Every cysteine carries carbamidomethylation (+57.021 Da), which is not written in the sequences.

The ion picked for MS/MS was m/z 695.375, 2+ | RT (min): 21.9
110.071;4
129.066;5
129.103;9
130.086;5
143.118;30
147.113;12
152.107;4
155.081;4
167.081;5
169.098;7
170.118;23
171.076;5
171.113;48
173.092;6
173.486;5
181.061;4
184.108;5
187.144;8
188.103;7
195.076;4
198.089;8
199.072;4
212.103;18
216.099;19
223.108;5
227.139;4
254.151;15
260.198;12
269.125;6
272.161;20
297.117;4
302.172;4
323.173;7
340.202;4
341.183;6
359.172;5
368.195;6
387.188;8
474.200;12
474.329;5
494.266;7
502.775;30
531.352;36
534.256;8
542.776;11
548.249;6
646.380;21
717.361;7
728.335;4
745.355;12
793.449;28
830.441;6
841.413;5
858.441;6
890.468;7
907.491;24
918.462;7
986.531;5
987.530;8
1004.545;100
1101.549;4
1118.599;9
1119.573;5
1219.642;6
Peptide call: VATNPNFDGK(hib)LK 90%
Modified residues: hydroxyisobutyrylation on K10
Molecular formula: C62H100N16O20
Matched intensity: 74%
Cleavages seen: 10 of 11
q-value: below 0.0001
Protein: Atlastin-1 (Atl1, Q8BH66)
Species: Mus musculus
Explained peaks: 129.103: y1-H2O+, 130.086: y1-NH3+, 143.118: a2+, 147.113: y1+, 155.081: internal AT-H2O, 171.113: b2+, 173.092: internal AT, 184.108: internal NP-CO, 188.103: internal TN-CO, 198.089: internal TN-H2O, 212.103: internal NP, 216.099: internal TN, 254.151: b3-H2O+, 260.198: y2+, 272.161: b3+, 359.172: internal PNF, 368.195: b4-H2O+, 387.188: internal DGK(hib), 474.200: internal PNFD, 474.329: y3+, 494.266: y8-NH3++, 502.775: y8++, 531.352: y4+, 534.256: internal FDGK(hib), 646.380: y5+, 745.355: internal PNFDGK(hib), 793.449: y6+, 890.468: y7-NH3+, 907.491: y7+, 986.531: y8-H2O+, 1004.545: y8+, 1219.642: y10+

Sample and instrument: The sample under study is from Mus musculus. Digestion protease: trypsin. The mass spectrometer used was Q Exactive Plus, with HCD as the fragmentation method.